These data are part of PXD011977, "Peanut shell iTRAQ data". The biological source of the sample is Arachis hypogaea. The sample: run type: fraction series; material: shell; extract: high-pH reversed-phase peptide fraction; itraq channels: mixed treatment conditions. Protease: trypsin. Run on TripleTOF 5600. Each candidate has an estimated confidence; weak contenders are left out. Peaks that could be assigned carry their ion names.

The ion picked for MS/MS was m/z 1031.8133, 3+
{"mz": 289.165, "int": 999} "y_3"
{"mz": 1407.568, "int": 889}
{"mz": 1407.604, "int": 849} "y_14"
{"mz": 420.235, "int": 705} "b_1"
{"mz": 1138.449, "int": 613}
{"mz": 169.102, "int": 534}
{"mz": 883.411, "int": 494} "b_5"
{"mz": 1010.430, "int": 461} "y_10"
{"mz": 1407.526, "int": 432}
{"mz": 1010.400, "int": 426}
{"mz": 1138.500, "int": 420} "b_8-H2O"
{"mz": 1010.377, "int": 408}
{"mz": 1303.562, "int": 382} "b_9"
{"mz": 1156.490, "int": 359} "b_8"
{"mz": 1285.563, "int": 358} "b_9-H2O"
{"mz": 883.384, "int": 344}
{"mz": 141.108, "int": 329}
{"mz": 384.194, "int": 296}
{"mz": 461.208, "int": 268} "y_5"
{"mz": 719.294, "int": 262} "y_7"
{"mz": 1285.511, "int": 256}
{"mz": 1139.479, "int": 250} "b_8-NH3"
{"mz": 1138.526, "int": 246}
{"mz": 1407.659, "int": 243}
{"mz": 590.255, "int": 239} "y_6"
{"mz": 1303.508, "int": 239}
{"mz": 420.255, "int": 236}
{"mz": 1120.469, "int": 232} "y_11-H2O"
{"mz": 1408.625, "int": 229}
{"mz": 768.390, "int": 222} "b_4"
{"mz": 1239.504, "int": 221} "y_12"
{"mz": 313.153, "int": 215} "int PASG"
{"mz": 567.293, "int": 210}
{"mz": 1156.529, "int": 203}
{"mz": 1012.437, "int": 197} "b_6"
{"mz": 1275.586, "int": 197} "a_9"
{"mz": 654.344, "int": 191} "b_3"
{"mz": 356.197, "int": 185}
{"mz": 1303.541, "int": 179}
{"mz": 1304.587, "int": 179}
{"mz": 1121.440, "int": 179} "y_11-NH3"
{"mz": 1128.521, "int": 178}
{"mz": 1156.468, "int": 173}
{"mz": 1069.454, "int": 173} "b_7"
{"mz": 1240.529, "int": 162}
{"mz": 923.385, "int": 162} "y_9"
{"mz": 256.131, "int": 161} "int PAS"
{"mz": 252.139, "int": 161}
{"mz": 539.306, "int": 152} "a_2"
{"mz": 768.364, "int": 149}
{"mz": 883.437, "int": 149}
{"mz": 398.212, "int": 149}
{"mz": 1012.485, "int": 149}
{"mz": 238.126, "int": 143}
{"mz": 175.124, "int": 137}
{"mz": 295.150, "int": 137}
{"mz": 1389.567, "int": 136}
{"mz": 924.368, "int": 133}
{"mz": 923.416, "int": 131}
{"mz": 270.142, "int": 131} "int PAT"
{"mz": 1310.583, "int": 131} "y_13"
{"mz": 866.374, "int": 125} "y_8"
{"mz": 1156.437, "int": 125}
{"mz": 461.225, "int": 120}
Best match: [+304.2054]-DFSNDEGSFPASGAPATQSGFEEGDGGR
Assignment confidence: confident
Lower-ranked matches: none
Elemental formula: C123[13C]7H189N36[15N]O51; Monoisotopic mass: 3092.3538 Da; Matched intensity: 49%; Measured neutral mass: 3092.418 Da; Order not shown by the fragments: F2-S3, P10-A14, T17-Q18, G24-D25, G26-R28